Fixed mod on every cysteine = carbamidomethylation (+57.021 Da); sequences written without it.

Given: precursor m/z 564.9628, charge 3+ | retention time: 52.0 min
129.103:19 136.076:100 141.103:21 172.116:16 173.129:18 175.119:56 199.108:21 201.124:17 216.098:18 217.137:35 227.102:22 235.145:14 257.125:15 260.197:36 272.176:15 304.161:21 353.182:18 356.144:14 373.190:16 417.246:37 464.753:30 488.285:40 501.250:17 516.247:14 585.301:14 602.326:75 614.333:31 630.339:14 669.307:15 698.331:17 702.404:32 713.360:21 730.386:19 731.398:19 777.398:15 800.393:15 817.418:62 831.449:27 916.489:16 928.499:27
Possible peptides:
* MLQQLYVSQNAIER 99%
Mods: none | Formula: C73H121N21O23S | Theoretical neutral mass: 1691.8665 Da | Precursor error: +0.0 ppm | Source protein: Leucine-rich repeats and immunoglobulin-like domains protein 2 (LRIG2, O94898) | Residues: 288-301 | Observed mass: 1691.867 Da | Order not fixed by the main ion series: M1-Q3
Fragment annotation:
| m/z | ion |
|---|---|
| 136.08 | imm Y |
| 175.12 | y1 |
| 216.10 | internal-SQ |
| 217.14 | a2 |
| 257.13 | internal-QQ |
| 304.16 | y2 |
| 373.19 | b3 |
| 417.25 | y3 |
| 488.29 | y4 |
| 501.25 | b4 |
| 585.30 | y5-NH3 |
| 602.33 | y5 |
| 614.33 | b5 |
| 713.36 | y6-NH3 |
| 730.39 | y6 |
| 777.40 | b6 |
| 800.39 | y7-NH3 |
| 817.42 | y7 |
| 916.49 | y8 |

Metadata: Sampled organism(s): Homo sapiens. The protein sample was treated with trypsin for digestion. Fragment ions were generated by HCD.